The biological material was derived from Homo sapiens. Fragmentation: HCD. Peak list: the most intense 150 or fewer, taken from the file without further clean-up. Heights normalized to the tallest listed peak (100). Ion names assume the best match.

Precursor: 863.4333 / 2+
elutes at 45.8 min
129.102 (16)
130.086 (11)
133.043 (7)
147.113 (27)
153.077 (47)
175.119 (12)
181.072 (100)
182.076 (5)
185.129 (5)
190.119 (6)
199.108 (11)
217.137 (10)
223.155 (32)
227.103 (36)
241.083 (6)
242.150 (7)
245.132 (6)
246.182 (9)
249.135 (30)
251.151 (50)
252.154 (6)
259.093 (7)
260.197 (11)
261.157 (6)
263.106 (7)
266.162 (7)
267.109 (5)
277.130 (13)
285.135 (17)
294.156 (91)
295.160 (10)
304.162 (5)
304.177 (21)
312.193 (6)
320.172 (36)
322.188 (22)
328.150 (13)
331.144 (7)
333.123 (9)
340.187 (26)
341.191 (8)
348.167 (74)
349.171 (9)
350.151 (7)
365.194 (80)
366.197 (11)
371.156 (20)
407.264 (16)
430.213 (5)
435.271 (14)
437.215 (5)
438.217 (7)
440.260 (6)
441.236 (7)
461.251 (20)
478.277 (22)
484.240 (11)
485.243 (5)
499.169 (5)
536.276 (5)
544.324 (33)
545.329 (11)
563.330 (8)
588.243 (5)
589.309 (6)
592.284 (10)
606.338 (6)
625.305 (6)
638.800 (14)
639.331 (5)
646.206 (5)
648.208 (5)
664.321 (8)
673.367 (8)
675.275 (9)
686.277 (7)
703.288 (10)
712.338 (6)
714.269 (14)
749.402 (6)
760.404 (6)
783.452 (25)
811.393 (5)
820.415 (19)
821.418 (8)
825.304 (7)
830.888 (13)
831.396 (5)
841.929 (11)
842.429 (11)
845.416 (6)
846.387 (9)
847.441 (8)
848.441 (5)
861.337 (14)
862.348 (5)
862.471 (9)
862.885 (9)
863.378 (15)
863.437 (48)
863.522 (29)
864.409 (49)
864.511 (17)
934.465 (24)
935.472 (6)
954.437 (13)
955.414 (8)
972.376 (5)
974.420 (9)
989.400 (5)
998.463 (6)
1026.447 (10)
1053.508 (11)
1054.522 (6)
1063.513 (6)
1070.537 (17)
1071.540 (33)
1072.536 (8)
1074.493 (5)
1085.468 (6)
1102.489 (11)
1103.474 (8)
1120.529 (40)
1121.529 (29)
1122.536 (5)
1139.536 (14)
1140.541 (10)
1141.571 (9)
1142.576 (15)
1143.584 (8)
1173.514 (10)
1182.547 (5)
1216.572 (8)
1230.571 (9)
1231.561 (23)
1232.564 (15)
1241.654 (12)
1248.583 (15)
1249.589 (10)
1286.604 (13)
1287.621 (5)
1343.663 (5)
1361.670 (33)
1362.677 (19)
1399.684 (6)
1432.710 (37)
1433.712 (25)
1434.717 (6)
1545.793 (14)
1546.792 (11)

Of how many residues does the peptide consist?
Residue count: 15.

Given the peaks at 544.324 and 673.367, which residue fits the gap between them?
Between the peaks lies a gap of 129.043, matching glutamate (E), for which the residue mass is 129.043.

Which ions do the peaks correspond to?
147.113 y1; 260.197 y2; 407.264 y3; 544.324 y4; 673.367 y5; 760.404 y6; 847.441 y7; 934.465 y8; 1063.513 y9; 1120.529 y10; 1248.583 y11; 1361.670 y12; 1432.710 y13; 1545.793 y14; 181.072 b1; 294.156 b2; 365.194 b3; 478.277 b4; 606.338 b5; 1053.508 b10; 1182.547 b11; 129.102 y1-H2O; 130.086 y1-NH3; 1230.571 y11-H2O; 1231.561 y11-NH3; 1343.663 y12-H2O; 589.309 b5-NH3; 153.077 a1; 266.162 a2; 863.437 parent++; 185.129 internal-LA; 242.150 internal-LQ; 267.109 internal-EH; 285.135 internal-HF; 182.076 b1 M+1; 295.160 b2 M+1; 366.197 b3 M+1; 545.329 y4 M+1; 848.441 y7 M+1; 935.472 y8 M+1; 1121.529 y10 M+1; 1122.536 y10 M+2; 1232.564 y11-NH3 M+1; 1249.589 y11 M+1; 1362.677 y12 M+1; 1433.712 y13 M+1; 1434.717 y13 M+2; 1546.792 y14 M+1

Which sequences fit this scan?
[+43.0058]-HLALQGESSSEHFLK
How sure: 99%

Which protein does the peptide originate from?
ADP-ribosylhydrolase ARH3 (ADPRS, Q9NX46), residues 199 to 213.